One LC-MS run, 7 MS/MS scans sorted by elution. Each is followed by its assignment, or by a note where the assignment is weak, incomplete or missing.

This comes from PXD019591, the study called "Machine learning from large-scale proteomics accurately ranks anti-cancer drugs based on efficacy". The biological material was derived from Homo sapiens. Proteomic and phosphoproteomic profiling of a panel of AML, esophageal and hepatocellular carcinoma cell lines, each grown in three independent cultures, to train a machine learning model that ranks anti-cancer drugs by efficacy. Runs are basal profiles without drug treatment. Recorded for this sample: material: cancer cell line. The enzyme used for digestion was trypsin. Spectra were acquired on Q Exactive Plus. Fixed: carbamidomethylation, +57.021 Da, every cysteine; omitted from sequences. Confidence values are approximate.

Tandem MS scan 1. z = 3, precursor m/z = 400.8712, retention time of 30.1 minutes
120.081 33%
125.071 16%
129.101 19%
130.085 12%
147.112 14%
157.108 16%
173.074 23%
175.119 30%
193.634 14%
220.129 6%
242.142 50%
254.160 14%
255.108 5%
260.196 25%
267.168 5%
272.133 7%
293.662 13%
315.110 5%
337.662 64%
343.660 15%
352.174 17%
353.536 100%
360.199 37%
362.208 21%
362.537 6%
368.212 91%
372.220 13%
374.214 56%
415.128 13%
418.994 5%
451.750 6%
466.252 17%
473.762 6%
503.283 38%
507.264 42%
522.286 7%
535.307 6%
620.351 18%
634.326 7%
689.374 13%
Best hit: RRTS[Phospho]LFANR, moderate; or RRT[Phospho]SLFANR, very weak
The fragments leave the site open.
Protein match: Arf-GAP with GTPase, ANK repeat and PH domain-containing protein 2 (AGAP2, Q99490)
Neutral mass: 1199.592 Da
Peak annotations (best match): 175.12 y1, 360.20 y3, 507.26 y4, 620.35 y5, 157.11 b2^2, 272.13 y2-17, 689.37 y6-98, 473.76 y8-98^2, 242.14 b4-98^2, 372.22 b6-98^2, 368.21 precursor-98^3, 120.08 F immonium

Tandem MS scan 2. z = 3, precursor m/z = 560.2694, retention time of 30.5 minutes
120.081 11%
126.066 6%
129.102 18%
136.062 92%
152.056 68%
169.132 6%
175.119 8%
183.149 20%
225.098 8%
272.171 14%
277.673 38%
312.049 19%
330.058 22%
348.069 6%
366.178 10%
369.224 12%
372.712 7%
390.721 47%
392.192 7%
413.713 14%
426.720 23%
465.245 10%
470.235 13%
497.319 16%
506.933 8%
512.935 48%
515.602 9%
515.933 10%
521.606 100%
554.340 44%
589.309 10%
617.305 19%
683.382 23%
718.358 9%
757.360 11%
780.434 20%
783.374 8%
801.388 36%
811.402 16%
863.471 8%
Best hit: RPESFTT[Phospho]PEGPKPR, strong
Molecular formula: C70H112N21O25P
Calculated mass: 1677.7876 Da
Protein match: Histone RNA hairpin-binding protein (SLBP, Q14493)
Neutral mass: 1677.786 Da
Peak annotations: 175.12 y1, 272.17 y2, 497.32 y4, 554.34 y5, 277.67 y5^2, 683.38 y6, 780.43 y7, 390.72 y7^2, 470.24 b4, 617.31 b5, 863.47 y8-98, 366.18 b3-17, 801.39 b7-98, 589.31 a5, 120.08 F immonium

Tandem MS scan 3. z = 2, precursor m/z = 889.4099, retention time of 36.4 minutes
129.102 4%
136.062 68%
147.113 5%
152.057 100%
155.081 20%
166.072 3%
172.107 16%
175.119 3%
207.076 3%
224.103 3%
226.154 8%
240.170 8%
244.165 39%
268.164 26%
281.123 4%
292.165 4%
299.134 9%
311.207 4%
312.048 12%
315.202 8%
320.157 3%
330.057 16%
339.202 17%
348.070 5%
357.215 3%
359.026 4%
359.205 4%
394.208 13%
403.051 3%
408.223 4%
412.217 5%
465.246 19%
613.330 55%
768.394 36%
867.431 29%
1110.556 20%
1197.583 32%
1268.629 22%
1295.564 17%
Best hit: GSPGLASGSVGQS[Phospho]PNSAPK, very strong
Molecular formula: C70H117N22O30P
Calculated mass: 1776.8044 Da
Protein match: Scavenger receptor class F member 1 (SCARF1, Q14162)
Neutral mass: 1776.805 Da
Peak annotations: 147.11 y1, 244.17 y2, 315.20 y3, 613.33 y6, 1295.56 y13, 299.13 b4, 412.22 b5, 129.10 y1-18, 226.15 y2-18, 867.43 y9-98, 1110.56 y12-98, 1197.58 y13-98, 1268.63 y14-98, 768.39 y17-98^2, 224.10 b3-18, 281.12 b4-18, 394.21 b5-18, 465.25 b6-18, 155.08 int PG, 268.16 int PGL, 339.20 int PGLA

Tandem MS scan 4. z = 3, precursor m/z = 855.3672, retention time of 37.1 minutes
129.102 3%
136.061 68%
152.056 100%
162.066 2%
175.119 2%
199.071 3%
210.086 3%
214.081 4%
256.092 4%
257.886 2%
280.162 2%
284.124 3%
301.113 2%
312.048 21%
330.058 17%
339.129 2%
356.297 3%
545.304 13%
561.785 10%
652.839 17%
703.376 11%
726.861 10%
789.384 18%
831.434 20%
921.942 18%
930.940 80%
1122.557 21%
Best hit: SSGSEGTPADTGDLS[Phospho]PGHGASAPSVSR, strong
Molecular formula: C99H159N32O46P
Calculated mass: 2563.0824 Da
Protein match: PWWP domain-containing protein 2B (PWWP2B, Q6NUJ5)
Neutral mass: 2563.080 Da
Peak annotations: 175.12 y1, 545.30 y5, 703.38 y7, 831.43 y9, 1122.56 y12, 561.79 y12^2, 652.84 y14-98^2, 789.38 y17-98^2, 930.94 y20-98^2, 214.08 b3-18, 301.11 b4-18, 284.12 int PAD

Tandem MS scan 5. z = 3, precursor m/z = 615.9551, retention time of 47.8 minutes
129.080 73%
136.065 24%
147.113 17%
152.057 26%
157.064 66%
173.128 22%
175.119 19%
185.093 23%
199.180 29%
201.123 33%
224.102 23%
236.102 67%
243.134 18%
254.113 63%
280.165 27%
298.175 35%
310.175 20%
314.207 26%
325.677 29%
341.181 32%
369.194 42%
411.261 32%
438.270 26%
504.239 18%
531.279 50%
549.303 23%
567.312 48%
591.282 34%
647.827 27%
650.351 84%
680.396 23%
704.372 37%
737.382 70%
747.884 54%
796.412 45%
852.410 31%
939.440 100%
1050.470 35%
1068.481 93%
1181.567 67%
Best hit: SS[Phospho]PSLLIESDSPDKYK, moderate; or S[Phospho]SPSLLIESDSPDKYK, very weak
The fragments leave the site open.
Protein match: FYVE, RhoGEF and PH domain-containing protein 5 (FGD5, Q6ZNL6)
Neutral mass: 1844.843 Da
Peak annotations (best match): 147.11 y1, 310.18 y2, 438.27 y3, 650.35 y5, 325.68 y5^2, 737.38 y6, 369.19 y6^2, 852.41 y7, 939.44 y8, 1068.48 y9, 1181.57 y10, 591.28 y10^2, 647.83 y11^2, 704.37 y12^2, 747.88 y13^2, 796.41 y14^2, 531.28 y14^3, 1050.47 y9-18, 254.11 b3-98, 567.31 b6-98, 680.40 b7-98, 173.13 int SL-28, 185.09 int PS, 201.12 int SL, 243.13 int IE, 280.17 int PSL-18, 298.18 int PSL, 314.21 int SLL, 341.18 int PDK, 411.26 int PSLL

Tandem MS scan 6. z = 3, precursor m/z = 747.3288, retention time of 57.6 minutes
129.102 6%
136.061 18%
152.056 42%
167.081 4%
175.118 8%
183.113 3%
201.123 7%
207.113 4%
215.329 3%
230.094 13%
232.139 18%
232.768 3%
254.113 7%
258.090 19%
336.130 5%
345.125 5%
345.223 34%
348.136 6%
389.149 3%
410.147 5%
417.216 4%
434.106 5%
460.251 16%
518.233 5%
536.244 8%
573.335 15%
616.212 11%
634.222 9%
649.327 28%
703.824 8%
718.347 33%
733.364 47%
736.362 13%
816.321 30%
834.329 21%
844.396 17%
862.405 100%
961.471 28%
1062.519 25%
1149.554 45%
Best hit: S[Phospho]HESLLSPCSTVECLDLGR, very strong
Molecular formula: C88H147N26O36PS2
Calculated mass: 2238.9650 Da
Protein match: Ras GTPase-activating protein nGAP (RASAL2, Q9UJF2)
Neutral mass: 2238.965 Da
Peak annotations: 175.12 y1, 232.14 y2, 345.22 y3, 460.25 y4, 573.34 y5, 733.36 y6, 862.41 y7, 961.47 y8, 1062.52 y9, 1149.55 y10, 703.82 y12^2, 434.11 b3, 634.22 b5, 834.33 b7, 844.40 y7-18, 336.13 b3-98, 536.24 b5-98, 616.21 b5-18, 649.33 b6-98, 736.36 b7-98, 816.32 b7-18, 417.22 b8-98^2, 183.11 int SL-18, 201.12 int SL, 230.09 int PC-28, 258.09 int PC, 389.15 int VEC

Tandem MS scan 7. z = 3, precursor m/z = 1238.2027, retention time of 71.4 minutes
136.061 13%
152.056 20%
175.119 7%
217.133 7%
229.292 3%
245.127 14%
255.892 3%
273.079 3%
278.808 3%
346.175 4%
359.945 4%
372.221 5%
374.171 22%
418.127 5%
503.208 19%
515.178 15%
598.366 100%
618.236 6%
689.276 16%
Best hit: [Acetyl]-MEDPFEEADQPTTEPGMVLDSVEAGDTT[Phospho]PPTKR, very weak; or [Acetyl]-MEDPFEEADQPTTEPGMVLDS[Phospho]VEAGDTTPPTKR, very weak; or [Acetyl]-MEDPFEEADQPTTEPGMVLDSVEAGDT[Phospho]TPPTKR, very weak
The fragments leave the site open.
Neutral mass: 3711.586 Da
Peak annotations (best match): 175.12 y1, 598.37 y5, 418.13 b3, 515.18 b4, 217.13 int PF-28, 245.13 int PF, 374.17 int PFE, 689.28 int PFEEAD